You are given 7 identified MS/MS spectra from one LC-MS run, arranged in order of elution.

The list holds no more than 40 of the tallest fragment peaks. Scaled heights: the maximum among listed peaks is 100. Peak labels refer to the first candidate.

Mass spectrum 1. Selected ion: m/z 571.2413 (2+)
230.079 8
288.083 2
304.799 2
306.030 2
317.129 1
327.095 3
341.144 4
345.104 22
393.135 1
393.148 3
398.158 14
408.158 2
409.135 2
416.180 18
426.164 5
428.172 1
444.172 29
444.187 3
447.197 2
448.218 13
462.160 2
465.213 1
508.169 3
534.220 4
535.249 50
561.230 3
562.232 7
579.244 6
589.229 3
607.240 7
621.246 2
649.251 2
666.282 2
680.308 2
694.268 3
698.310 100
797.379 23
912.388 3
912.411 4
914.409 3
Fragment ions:
m/z 448.218: y4
m/z 535.249: y5
m/z 698.310: y6
m/z 797.379: y7
m/z 912.411: y8
m/z 230.079: b3
m/z 345.104: b4
m/z 444.172: b5
m/z 607.240: b6
m/z 694.268: b7
m/z 680.308: y6-H2O
m/z 341.144: y6-NH3++
m/z 534.220: y10-NH3++
m/z 327.095: b4-H2O
m/z 426.164: b5-H2O
m/z 589.229: b6-H2O
m/z 416.180: a5
m/z 579.244: a6
m/z 562.232: p-H2O++
m/z 288.083: int. GDD
Proposed peptides: {"GGDDVYSGTDR": "near certain, 99%"}
Modifications: none
Bonds covered: 5 of 10

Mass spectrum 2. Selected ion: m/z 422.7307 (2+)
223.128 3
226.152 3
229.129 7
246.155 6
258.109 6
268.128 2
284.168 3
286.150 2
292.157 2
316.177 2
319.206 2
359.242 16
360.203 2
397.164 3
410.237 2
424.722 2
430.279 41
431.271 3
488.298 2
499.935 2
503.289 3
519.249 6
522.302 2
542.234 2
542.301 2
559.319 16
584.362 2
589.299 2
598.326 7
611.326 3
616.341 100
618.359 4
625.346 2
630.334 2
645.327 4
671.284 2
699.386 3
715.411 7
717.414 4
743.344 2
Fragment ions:
m/z 246.155: y2
m/z 359.242: y3
m/z 430.279: y4
m/z 559.319: y5
m/z 616.341: y6
m/z 715.411: y7
m/z 229.129: y2-NH3
m/z 542.301: y5-NH3
m/z 598.326: y6-H2O
m/z 268.128: b3-H2O
m/z 258.109: int. GEA
Proposed peptides: {"EVGEAIAR": "near certain, 99%"}
Modifications: none
Bonds covered: 6 of 7

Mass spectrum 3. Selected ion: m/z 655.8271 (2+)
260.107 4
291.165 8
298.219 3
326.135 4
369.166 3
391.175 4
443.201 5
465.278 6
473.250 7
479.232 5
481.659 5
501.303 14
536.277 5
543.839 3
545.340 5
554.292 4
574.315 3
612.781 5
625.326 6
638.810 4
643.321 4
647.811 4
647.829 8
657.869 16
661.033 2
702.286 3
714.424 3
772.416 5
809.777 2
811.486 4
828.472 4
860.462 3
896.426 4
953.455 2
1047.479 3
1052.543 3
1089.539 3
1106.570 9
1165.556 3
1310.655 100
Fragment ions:
m/z 291.165: y3
m/z 501.303: y5
m/z 714.424: y7
m/z 828.472: y8
m/z 1106.570: y10
m/z 1089.539: y10-NH3
m/z 1310.655: p
Proposed peptides: {"GFYDNGRPLGSK": "very likely, 90%"}
Modifications: none
Bonds covered: 5 of 11

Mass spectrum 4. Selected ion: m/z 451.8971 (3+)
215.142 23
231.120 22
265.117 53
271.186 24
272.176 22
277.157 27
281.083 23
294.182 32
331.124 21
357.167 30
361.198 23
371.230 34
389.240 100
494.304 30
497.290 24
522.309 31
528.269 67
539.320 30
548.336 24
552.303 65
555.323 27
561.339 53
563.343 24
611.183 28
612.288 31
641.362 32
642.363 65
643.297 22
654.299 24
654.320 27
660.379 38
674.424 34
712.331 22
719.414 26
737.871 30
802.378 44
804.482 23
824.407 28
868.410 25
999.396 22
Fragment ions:
m/z 389.240: y3
m/z 552.303: y4
m/z 712.331: y5
m/z 802.378: b7
m/z 371.230: y3-H2O
m/z 612.288: y10-NH3++
Proposed peptides: {"IKIDDGC[Carbamidomethyl]YEIK": "very likely, 90%"}
Modifications: carbamidomethylation on C7
Bonds covered: 3 of 10

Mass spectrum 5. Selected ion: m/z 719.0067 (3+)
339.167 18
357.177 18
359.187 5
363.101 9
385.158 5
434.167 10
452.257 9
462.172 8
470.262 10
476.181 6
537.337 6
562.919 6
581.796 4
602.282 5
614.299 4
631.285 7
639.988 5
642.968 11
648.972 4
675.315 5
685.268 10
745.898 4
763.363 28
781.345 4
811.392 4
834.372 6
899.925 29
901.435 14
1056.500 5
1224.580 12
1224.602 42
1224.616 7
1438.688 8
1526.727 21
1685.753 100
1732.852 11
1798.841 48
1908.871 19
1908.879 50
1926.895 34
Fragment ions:
m/z 537.337: y4
m/z 1056.500: y8
m/z 1224.602: y10
m/z 1438.688: y12
m/z 763.363: y13++
m/z 1685.753: y14
m/z 1798.841: y15
m/z 899.925: y15++
m/z 1926.895: y16
m/z 642.968: y16+++
m/z 357.177: b3
m/z 470.262: b4
m/z 834.372: y14-H2O++
m/z 1908.879: y16-H2O
m/z 339.167: b3-H2O
m/z 452.257: b4-H2O
m/z 476.181: int. IC[Carbamidomethyl]SD
Proposed peptides: {"EVQIC[Carbamidomethyl]SDVPAEQM[Oxidation]DYVKK": "very likely, 90%"}
Modifications: carbamidomethylation on C5 and oxidation on M13
Bonds covered: 8 of 17

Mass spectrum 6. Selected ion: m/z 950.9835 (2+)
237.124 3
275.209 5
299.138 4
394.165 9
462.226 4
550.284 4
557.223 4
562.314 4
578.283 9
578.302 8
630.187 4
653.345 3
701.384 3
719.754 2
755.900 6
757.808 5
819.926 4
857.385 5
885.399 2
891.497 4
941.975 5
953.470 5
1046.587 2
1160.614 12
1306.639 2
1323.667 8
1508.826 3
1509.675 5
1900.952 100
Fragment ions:
m/z 275.209: y2
m/z 1160.614: y11
m/z 1323.667: y12
m/z 394.165: b3
m/z 578.283: b5
m/z 701.384: y6-H2O
m/z 1306.639: y12-NH3
m/z 653.345: y12-H2O++
m/z 1509.675: b14-H2O
m/z 237.124: a2
m/z 550.284: a5
m/z 941.975: p-H2O++
m/z 1900.952: p
Proposed peptides: {"YTEALYDGVGLTEDVKK": "very likely, 90%"}
Modifications: none
Bonds covered: 4 of 16

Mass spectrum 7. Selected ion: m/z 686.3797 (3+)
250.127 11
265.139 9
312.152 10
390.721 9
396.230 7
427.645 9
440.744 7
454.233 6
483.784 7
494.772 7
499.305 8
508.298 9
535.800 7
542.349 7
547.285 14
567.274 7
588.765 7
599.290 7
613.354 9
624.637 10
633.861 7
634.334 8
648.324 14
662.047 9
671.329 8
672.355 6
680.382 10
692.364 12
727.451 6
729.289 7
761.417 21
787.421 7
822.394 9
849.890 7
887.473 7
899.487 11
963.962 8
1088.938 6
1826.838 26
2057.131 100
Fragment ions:
m/z 547.285: y4
m/z 648.324: y5
m/z 761.417: y6
m/z 494.772: y9++
m/z 899.487: b9
m/z 613.354: b13++
m/z 265.139: y4-H2O++
m/z 672.355: y13-NH3++
m/z 390.721: b8-H2O++
m/z 680.382: p-H2O+++
m/z 2057.131: p
Proposed peptides: {"KGVSLPDTTLGVGALTEKDR": "very likely, 90%"}
Modifications: none
Bonds covered: 6 of 19

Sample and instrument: The specimen is from Brucella abortus. Experimental condition: material: cell lysate; extract: Strep-tag affinity pull-down of MpcA (MagStrep XT beads). Digestion of the proteins employed trypsin. The data come from timsTOF Pro.